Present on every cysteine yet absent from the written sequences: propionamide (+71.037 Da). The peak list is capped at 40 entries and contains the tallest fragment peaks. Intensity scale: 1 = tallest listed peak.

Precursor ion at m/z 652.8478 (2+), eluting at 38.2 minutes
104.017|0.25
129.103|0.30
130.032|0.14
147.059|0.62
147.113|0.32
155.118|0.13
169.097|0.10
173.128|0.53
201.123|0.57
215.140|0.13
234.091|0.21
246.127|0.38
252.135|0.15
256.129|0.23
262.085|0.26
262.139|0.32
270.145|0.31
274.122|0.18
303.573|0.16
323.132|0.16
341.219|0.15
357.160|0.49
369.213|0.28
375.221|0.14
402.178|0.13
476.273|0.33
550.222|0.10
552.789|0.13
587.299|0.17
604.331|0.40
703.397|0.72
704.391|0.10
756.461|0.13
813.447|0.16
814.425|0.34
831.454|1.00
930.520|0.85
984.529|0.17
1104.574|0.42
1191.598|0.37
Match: ISCVQVQTLDK
Confidence in the match: 0.99
Formula: C55H97N15O19S | Theoretical neutral mass: 1303.6806 Da | Peptide ends: one end was not made by the enzyme | Order taken from the database: none
Peak identities: 129.10 y1-H2O, 147.11 y1, 173.13 a2, 201.12 b2, 215.14 internal TL, 234.09 internal SC-CO, 246.13 internal CV-CO, 262.09 internal SC, 262.14 y2, 274.12 internal CV, 357.16 b3-H2O, 375.22 y3, 402.18 internal CVQ, 476.27 y4, 552.79 y9^2+, 587.30 y5-NH3, 604.33 y5, 703.40 y6, 813.45 y7-H2O, 814.43 y7-NH3, 831.45 y7, 930.52 y8, 1104.57 y9, 1191.60 y10

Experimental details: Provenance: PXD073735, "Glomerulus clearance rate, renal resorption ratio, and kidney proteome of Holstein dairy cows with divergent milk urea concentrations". Sample species: Bos taurus. Sample conditions: strain: German Holstein; material: kidney cortex and medulla; medium: total mixed ration, 15% crude protein. The protease used was trypsin. Data acquired on Q Exactive HF.